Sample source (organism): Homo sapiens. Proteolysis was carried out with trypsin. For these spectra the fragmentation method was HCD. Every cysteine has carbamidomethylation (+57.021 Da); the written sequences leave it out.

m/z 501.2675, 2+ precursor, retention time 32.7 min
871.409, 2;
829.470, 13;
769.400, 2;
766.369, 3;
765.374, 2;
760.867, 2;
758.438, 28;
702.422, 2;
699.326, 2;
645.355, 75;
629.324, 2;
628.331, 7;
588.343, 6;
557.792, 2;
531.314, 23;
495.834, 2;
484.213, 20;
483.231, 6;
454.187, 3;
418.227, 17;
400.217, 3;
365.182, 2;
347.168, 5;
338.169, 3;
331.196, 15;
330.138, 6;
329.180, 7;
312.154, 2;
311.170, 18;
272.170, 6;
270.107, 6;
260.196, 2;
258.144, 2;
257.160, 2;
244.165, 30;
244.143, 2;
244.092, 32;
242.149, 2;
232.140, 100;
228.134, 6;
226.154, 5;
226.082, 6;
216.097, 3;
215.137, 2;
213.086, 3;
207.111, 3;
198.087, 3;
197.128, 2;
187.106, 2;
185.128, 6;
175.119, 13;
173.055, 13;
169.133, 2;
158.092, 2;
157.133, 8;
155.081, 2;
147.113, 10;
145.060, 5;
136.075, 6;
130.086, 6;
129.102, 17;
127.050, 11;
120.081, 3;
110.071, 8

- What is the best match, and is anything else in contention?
  GDALNLSSPK (0.99)

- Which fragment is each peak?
  129.102 y1-H2O, 130.086 y1-NH3, 145.060 a2, 147.113 y1, 157.133 internal-AL-CO, 173.055 b2, 185.128 internal-AL, 216.097 a3, 226.082 b3-H2O, 226.154 y2-H2O, 228.134 internal-LN, 244.092 b3, 244.165 y2, 331.196 y3, 400.217 y4-H2O, 418.227 y4, 531.314 y5, 628.331 y6-NH3, 645.355 y6, 758.438 y7, 829.470 y8

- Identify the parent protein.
  Zinc finger and SCAN domain-containing protein 5A (ZSCAN5A, Q9BUG6), residues 289 to 298 (not unique: other genes encoding it, 1).

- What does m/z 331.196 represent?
  m/z 331.196 represents y3, namely the last 3 residues (SPK), charge 1+.

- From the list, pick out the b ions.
  b2 and b3.

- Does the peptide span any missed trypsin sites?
  It has none.